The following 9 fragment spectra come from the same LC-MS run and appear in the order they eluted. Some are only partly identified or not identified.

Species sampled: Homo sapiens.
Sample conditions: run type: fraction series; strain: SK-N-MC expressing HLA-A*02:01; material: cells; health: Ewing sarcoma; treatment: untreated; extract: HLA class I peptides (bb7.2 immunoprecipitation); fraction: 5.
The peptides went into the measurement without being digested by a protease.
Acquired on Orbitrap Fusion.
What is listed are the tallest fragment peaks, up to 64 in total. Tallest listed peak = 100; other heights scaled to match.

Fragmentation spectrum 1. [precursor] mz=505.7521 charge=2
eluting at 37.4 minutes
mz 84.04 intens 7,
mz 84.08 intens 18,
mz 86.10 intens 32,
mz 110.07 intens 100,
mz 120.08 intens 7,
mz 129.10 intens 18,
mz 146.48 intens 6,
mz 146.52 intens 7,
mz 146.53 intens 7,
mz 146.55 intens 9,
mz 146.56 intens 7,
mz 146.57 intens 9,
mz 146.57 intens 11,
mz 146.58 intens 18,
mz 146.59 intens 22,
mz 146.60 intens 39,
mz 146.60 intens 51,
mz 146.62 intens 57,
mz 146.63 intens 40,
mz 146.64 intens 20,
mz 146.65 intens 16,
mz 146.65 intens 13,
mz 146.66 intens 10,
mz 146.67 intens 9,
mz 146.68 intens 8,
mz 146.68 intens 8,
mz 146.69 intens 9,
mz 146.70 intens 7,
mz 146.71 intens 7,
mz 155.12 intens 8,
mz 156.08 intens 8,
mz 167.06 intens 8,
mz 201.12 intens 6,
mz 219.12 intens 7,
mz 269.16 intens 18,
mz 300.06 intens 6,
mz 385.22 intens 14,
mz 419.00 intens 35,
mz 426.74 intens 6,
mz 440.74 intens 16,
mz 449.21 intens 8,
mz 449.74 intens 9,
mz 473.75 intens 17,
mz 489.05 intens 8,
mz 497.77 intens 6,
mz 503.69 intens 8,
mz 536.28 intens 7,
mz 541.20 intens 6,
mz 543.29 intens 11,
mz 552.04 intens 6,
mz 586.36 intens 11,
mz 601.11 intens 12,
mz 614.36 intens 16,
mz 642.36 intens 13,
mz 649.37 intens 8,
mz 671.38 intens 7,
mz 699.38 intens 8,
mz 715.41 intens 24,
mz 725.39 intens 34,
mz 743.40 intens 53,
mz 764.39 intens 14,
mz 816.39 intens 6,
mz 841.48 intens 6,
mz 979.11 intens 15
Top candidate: no peptide assigned
Measured neutral mass: 1009.490 Da

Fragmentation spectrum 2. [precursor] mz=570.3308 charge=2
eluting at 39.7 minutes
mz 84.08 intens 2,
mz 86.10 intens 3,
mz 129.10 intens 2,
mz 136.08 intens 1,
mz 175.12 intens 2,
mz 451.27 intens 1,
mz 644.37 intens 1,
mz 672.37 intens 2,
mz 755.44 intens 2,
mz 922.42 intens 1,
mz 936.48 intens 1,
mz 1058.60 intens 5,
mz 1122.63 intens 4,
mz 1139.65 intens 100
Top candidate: RLDSSLPPVR
Probability correct: 0.90
PTMs: none | Chemical formula: C49H86N16O15 | Precursor mass error: +1.0 ppm | Measured neutral mass: 1138.647 Da
Annotation:
mz 84.08 intens 2 (none),
mz 86.10 intens 3 (L/I immonium),
mz 129.10 intens 2 (none),
mz 136.08 intens 1 (none),
mz 175.12 intens 2 (y1),
mz 451.27 intens 1 (y4-NH3),
mz 644.37 intens 1 (a6),
mz 672.37 intens 2 (b6),
mz 755.44 intens 2 (y7),
mz 922.42 intens 1 (none),
mz 936.48 intens 1 (none),
mz 1058.60 intens 5 (none),
mz 1122.63 intens 4 (none),
mz 1139.65 intens 100 (prec)

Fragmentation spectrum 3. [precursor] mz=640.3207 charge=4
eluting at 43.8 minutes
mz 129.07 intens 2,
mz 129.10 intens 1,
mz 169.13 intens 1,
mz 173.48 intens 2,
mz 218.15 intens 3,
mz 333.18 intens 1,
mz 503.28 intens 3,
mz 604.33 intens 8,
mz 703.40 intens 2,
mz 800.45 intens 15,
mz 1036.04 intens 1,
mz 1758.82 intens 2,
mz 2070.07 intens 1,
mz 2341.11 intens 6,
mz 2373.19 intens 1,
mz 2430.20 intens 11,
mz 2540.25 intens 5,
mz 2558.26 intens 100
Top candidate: none found
Measured neutral mass: 2557.254 Da

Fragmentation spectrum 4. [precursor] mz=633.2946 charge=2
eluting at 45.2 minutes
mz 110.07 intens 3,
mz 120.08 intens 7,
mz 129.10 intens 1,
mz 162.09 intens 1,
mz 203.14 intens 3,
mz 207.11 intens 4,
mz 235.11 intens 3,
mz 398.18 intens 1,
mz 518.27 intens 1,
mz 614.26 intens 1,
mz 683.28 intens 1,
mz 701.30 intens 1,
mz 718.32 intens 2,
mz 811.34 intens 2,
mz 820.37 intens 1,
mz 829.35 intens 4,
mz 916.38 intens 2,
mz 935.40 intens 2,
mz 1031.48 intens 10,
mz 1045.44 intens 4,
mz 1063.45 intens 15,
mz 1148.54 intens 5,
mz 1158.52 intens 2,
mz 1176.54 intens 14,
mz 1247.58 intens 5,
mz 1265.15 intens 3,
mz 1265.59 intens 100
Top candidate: FSPYHSESQLA
Probability correct: 0.90
PTMs: none | Chemical formula: C57H80N14O19 | Precursor mass error: +1.8 ppm | Measured neutral mass: 1264.575 Da
Annotation:
mz 110.07 intens 3 (H immonium),
mz 120.08 intens 7 (F immonium),
mz 129.10 intens 1 (none),
mz 162.09 intens 1 (none),
mz 203.14 intens 3 (y2),
mz 207.11 intens 4 (a2),
mz 235.11 intens 3 (b2),
mz 398.18 intens 1 (int PYH),
mz 518.27 intens 1 (none),
mz 614.26 intens 1 (int PYHSE),
mz 683.28 intens 1 (none),
mz 701.30 intens 1 (int PYHSES),
mz 718.32 intens 2 (none),
mz 811.34 intens 2 (none),
mz 820.37 intens 1 (none),
mz 829.35 intens 4 (none),
mz 916.38 intens 2 (none),
mz 935.40 intens 2 (b8),
mz 1031.48 intens 10 (y9),
mz 1045.44 intens 4 (b9-H2O),
mz 1063.45 intens 15 (b9),
mz 1148.54 intens 5 (a10),
mz 1158.52 intens 2 (b10-H2O),
mz 1176.54 intens 14 (b10),
mz 1247.58 intens 5 (none),
mz 1265.15 intens 3 (none),
mz 1265.59 intens 100 (prec)

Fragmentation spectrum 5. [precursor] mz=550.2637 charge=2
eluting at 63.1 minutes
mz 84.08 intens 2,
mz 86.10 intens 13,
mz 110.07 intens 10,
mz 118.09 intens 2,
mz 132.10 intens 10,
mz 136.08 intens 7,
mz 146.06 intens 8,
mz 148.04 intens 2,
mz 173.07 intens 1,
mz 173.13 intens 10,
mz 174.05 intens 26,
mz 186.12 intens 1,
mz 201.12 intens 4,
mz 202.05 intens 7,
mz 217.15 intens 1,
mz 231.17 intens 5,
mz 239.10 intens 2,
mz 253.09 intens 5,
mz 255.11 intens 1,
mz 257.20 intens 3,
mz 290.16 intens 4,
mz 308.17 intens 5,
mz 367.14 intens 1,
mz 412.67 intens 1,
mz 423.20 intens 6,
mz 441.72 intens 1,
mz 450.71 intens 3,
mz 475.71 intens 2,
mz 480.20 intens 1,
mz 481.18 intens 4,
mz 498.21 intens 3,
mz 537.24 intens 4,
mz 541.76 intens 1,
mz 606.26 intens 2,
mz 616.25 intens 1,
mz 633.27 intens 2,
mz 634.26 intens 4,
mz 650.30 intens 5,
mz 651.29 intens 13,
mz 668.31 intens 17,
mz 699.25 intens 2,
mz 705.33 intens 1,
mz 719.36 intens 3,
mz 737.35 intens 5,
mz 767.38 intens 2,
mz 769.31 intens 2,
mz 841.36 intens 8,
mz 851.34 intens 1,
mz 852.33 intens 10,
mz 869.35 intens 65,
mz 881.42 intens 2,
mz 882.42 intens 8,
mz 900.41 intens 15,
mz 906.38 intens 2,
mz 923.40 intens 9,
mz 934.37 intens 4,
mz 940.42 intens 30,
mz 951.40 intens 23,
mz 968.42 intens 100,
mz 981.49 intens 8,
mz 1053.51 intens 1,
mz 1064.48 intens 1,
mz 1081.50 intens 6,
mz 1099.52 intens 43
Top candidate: unknown
Measured neutral mass: 1098.513 Da

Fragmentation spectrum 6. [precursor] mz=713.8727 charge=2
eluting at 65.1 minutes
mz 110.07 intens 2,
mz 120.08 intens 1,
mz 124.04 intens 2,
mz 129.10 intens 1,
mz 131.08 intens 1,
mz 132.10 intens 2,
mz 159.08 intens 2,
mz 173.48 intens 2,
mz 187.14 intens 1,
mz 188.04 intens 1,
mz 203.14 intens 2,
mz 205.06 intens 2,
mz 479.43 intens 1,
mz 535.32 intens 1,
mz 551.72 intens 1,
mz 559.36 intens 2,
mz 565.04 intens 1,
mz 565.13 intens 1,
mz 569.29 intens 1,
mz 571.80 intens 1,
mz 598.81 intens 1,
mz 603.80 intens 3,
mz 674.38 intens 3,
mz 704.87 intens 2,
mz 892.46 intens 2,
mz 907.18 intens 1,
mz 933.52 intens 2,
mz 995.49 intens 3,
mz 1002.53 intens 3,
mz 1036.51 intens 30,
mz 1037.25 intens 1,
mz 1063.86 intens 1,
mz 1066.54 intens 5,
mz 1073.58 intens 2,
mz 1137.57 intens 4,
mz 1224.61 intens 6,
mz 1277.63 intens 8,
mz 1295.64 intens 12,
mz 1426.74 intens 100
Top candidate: GM[Oxidation]VGPLHSSLAASAL
Probability correct: 0.90
PTMs: oxidation on M2 | Chemical formula: C61H103N17O20S | Precursor mass error: +1.6 ppm | Measured neutral mass: 1425.731 Da
Annotation:
mz 110.07 intens 2 (H immonium),
mz 120.08 intens 1 (none),
mz 124.04 intens 2 (none),
mz 129.10 intens 1 (none),
mz 131.08 intens 1 (none),
mz 132.10 intens 2 (y1),
mz 159.08 intens 2 (none),
mz 173.48 intens 2 (none),
mz 187.14 intens 1 (none),
mz 188.04 intens 1 (none),
mz 203.14 intens 2 (y2),
mz 205.06 intens 2 (b2),
mz 479.43 intens 1 (none),
mz 535.32 intens 1 (none),
mz 551.72 intens 1 (none),
mz 559.36 intens 2 (none),
mz 565.04 intens 1 (none),
mz 565.13 intens 1 (none),
mz 569.29 intens 1 (b12 2+),
mz 571.80 intens 1 (none),
mz 598.81 intens 1 (none),
mz 603.80 intens 3 (b13-H2O 2+),
mz 674.38 intens 3 (none),
mz 704.87 intens 2 (prec-H2O 2+),
mz 892.46 intens 2 (none),
mz 907.18 intens 1 (none),
mz 933.52 intens 2 (none),
mz 995.49 intens 3 (b10),
mz 1002.53 intens 3 (b11-CH4SO),
mz 1036.51 intens 30 (none),
mz 1037.25 intens 1 (none),
mz 1063.86 intens 1 (none),
mz 1066.54 intens 5 (b11),
mz 1073.58 intens 2 (b12-CH4SO),
mz 1137.57 intens 4 (b12),
mz 1224.61 intens 6 (b13),
mz 1277.63 intens 8 (b14-H2O),
mz 1295.64 intens 12 (b14),
mz 1426.74 intens 100 (prec)

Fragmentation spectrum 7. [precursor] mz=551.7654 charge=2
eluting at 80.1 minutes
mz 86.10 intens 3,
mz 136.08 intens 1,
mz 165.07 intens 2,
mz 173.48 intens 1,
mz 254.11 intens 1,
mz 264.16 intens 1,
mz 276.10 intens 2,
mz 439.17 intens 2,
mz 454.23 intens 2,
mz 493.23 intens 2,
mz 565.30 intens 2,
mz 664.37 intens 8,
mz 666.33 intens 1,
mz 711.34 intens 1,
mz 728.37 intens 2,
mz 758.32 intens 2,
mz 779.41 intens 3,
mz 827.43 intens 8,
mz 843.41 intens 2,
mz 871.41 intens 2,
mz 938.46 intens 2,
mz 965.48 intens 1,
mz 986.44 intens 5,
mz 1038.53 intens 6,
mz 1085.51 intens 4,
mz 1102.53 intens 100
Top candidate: M[Oxidation]QVNFVSYV
Probability correct: 0.40
Measured neutral mass: 1101.516 Da
Annotation:
mz 86.10 intens 3 (none),
mz 136.08 intens 1 (Y immonium),
mz 165.07 intens 2 (none),
mz 173.48 intens 1 (none),
mz 254.11 intens 1 (none),
mz 264.16 intens 1 (none),
mz 276.10 intens 2 (b2),
mz 439.17 intens 2 (none),
mz 454.23 intens 2 (none),
mz 493.23 intens 2 (none),
mz 565.30 intens 2 (none),
mz 664.37 intens 8 (none),
mz 666.33 intens 1 (none),
mz 711.34 intens 1 (y6-NH3),
mz 728.37 intens 2 (y6),
mz 758.32 intens 2 (none),
mz 779.41 intens 3 (none),
mz 827.43 intens 8 (y7),
mz 843.41 intens 2 (none),
mz 871.41 intens 2 (none),
mz 938.46 intens 2 (y8-NH3),
mz 965.48 intens 1 (none),
mz 986.44 intens 5 (none),
mz 1038.53 intens 6 (none),
mz 1085.51 intens 4 (none),
mz 1102.53 intens 100 (prec)

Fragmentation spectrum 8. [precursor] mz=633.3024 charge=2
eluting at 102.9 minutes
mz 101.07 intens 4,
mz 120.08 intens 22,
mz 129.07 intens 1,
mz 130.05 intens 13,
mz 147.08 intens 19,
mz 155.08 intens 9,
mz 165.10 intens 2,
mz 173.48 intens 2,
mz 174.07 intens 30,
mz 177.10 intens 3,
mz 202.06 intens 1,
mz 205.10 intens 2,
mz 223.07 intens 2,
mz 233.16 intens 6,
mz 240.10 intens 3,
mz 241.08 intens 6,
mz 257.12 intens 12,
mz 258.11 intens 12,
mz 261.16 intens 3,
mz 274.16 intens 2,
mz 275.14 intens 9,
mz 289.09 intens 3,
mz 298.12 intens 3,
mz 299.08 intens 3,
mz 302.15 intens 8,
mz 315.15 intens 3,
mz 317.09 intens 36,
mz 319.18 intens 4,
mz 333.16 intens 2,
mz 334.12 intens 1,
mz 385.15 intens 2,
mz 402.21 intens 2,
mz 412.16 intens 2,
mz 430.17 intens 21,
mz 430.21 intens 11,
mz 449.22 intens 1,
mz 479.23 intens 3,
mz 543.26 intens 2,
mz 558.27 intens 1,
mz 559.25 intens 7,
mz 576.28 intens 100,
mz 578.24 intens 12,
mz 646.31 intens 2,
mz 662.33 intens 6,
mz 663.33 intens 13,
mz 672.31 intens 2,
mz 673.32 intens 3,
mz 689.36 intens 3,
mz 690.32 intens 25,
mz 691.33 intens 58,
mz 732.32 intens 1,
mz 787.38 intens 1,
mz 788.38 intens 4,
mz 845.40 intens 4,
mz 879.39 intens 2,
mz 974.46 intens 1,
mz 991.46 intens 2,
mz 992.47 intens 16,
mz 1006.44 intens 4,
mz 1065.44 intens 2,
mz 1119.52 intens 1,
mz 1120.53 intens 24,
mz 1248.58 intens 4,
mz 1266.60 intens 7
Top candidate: unknown
Measured neutral mass: 1264.590 Da

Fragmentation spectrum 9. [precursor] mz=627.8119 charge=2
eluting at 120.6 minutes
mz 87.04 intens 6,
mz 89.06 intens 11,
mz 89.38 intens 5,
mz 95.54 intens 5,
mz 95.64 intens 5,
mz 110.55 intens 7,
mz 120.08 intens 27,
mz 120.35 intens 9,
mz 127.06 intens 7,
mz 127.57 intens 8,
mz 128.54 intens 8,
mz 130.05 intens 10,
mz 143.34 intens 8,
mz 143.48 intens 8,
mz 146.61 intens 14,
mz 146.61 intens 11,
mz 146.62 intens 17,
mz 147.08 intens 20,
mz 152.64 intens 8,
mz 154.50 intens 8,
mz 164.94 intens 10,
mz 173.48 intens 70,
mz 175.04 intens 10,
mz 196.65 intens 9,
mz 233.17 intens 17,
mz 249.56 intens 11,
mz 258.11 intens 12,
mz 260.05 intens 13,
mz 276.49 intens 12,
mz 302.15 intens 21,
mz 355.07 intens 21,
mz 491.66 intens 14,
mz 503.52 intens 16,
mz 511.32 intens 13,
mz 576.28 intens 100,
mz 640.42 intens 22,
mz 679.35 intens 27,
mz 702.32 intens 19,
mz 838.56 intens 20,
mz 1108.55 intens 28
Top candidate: no reliable match
Measured neutral mass: 1253.609 Da